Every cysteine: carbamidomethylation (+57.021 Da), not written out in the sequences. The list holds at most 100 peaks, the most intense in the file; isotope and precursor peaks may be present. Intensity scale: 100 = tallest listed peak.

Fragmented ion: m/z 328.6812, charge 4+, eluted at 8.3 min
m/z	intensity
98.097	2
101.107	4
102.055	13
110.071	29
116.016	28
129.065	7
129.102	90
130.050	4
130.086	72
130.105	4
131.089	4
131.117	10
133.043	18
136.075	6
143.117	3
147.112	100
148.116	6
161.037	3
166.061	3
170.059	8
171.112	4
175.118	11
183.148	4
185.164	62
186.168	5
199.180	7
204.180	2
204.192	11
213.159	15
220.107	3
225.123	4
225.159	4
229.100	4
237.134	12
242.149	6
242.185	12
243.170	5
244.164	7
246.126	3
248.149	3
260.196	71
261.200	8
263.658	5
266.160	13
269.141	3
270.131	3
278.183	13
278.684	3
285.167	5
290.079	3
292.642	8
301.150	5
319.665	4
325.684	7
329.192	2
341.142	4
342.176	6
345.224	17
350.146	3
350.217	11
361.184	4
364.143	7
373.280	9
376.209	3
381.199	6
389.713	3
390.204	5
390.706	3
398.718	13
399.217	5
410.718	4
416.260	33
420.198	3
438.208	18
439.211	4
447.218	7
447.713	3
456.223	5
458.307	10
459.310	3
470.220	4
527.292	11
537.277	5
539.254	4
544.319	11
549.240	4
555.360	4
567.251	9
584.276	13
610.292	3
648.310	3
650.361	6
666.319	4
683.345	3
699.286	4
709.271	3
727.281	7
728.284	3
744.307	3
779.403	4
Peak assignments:
- y1, 147.11
- y2, 260.20
- y3, 373.28
- b2, 213.16
- b3, 350.22
- b6, 650.36
- b6^2, 325.68
- b7, 779.40
- b7^2, 390.20
- b8^2, 470.22
- y1-H2O, 129.10
- y1-NH3, 130.09
- y2-H2O, 242.19
- y2-NH3, 243.17
- b7-H2O^2, 381.20
- a2, 185.16
- internal VH, 237.13
- internal HK, 266.16
- internal EC, 290.08
- internal KGD, 301.15
- internal HKGD, 438.21
- imm K, 101.11
- imm E, 102.06
- imm H, 110.07
- imm C(cam), 133.04
- y1-H2O M+1, 130.11
- y1-NH3 M+1, 131.09
- y1 M+1, 148.12
- a2 M+1, 186.17
- y2 M+1, 261.20
- b7^2 M+1, 390.71
- internal HKGD M+1, 439.21
Peptide candidates:
1. IVHKGDECILK, 0.99
Modified residues: only the fixed ones; Bond coverage: 7 of 10; Species: Mus musculus; Precursor neutral mass: 1310.696 Da; Order taken from the database: I1-V2, K4-D6

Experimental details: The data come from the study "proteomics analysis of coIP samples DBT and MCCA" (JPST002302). The analysed material came from Mus musculus. Recorded for this sample: genotype: wild type; treatment: anti-MCCA antibody pull-down. Proteins were subjected to digestion with trypsin. Precursors were fragmented using HCD; instrument: Q Exactive.